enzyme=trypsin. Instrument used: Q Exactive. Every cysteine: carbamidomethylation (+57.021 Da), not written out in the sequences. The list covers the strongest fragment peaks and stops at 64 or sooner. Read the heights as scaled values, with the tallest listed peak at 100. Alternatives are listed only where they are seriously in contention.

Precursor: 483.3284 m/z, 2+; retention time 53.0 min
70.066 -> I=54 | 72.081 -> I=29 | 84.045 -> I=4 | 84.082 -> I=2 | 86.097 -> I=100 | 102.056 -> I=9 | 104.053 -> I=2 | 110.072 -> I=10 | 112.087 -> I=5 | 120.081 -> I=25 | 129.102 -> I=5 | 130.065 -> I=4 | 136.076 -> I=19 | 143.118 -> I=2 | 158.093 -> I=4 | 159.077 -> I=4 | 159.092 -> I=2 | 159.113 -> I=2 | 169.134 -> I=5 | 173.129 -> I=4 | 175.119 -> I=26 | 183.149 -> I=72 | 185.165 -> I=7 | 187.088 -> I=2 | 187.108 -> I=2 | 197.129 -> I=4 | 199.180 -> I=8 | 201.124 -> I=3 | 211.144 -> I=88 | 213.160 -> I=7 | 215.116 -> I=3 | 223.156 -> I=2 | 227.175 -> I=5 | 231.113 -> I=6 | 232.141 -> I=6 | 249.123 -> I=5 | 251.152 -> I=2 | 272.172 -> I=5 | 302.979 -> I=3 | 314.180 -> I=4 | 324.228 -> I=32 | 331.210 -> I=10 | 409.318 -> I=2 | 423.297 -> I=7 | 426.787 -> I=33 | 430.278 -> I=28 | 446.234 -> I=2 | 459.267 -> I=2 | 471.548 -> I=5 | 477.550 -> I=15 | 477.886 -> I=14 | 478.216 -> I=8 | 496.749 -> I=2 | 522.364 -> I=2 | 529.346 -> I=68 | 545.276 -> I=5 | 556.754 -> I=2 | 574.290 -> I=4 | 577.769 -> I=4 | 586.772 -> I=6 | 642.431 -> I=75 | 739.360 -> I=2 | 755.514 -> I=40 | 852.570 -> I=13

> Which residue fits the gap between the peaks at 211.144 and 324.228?
The two peaks differ by 113.084; this matches leucine or isoleucine (L/I), residue mass 113.084.

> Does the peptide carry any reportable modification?
Negative.

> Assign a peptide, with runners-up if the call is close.
IPLIVVVGR
P(correct): 0.99

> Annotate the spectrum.
70.066,immonium P
72.081,immonium V
86.097,immonium L/I
112.087,immonium R-NH3
158.093,y1-NH3
175.119,y1
183.149,a2
185.165,internal IV-CO
199.180,internal LI-CO
211.144,b2
213.160,internal IV
215.116,y2-NH3
227.175,internal LI
232.141,y2
314.180,y3-NH3
324.228,b3
331.210,y3
423.297,internal PLIV
426.787,y8++
430.278,y4
522.364,internal PLIVV
529.346,y5
642.431,y6
755.514,y7
852.570,y8